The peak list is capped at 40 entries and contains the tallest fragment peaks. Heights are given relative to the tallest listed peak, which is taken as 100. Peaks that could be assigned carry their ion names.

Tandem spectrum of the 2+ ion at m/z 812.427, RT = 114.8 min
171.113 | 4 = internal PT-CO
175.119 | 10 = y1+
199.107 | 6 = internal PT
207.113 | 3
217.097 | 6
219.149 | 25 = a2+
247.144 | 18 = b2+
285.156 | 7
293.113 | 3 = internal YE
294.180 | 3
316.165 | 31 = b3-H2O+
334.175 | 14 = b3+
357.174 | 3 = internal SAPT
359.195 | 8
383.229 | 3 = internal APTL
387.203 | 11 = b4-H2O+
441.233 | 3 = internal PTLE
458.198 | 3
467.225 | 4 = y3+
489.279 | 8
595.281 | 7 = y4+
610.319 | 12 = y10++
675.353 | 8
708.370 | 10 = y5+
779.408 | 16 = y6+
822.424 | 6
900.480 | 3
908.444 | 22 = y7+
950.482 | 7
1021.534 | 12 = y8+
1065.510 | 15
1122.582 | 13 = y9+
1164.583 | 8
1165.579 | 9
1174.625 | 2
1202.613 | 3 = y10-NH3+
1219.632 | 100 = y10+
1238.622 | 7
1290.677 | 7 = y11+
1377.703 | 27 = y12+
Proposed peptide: VFSAPTLEAIQYER
Confidence in the match: fairly confident, 90%
Modifications: none; Molecular formula: C74H114N18O23; Theoretical neutral mass: 1622.8304 Da; Explained intensity: 78%; Backbone bonds with an ion: 11 of 13; Observed mass: 1622.839 Da; Order not shown by the fragments: V1-F2, Y12-E13

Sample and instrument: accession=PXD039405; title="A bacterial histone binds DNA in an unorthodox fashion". Sample conditions: organism: Bdellovibrio bacteriovorus; material: cells; extract: whole cell extract; method: Q Exactive, HCD, 120 min gradient. Cleavage enzyme: trypsin. Fragmented by HCD.